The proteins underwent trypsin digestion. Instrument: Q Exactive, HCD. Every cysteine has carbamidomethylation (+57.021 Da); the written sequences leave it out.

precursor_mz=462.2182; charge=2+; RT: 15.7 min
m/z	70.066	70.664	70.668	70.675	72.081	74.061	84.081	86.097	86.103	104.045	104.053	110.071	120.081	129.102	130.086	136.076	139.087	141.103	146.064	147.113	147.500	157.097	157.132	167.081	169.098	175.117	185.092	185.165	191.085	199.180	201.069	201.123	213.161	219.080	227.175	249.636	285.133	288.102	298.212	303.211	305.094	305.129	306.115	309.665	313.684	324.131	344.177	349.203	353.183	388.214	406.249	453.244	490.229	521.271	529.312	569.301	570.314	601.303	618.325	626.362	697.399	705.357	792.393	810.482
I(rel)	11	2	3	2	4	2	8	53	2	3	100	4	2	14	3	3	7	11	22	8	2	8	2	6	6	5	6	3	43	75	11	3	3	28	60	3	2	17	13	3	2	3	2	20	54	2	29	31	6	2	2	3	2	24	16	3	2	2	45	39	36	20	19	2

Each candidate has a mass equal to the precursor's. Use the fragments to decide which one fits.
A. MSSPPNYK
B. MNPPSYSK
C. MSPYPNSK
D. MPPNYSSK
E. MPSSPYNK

A
Ion matches (b and y): 9 for A, 2 for B, 5 for C, 2 for D and 3 for E.

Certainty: 99%
Ions assigned:
147.113  y1
521.271  y4
618.325  y5
309.665  y5^2+
705.357  y6
353.183  y6^2+
792.393  y7
219.080  b2
306.115  b3
129.102  y1-H2O
130.086  y1-NH3
601.303  y5-NH3
344.177  y6-H2O^2+
201.069  b2-H2O
288.102  b3-H2O
191.085  a2
157.097  SP-CO internal
167.081  SP-H2O internal
185.092  SP internal
70.066  imm. P
84.081  imm. K-NH3
104.053  imm. M
136.076  imm. Y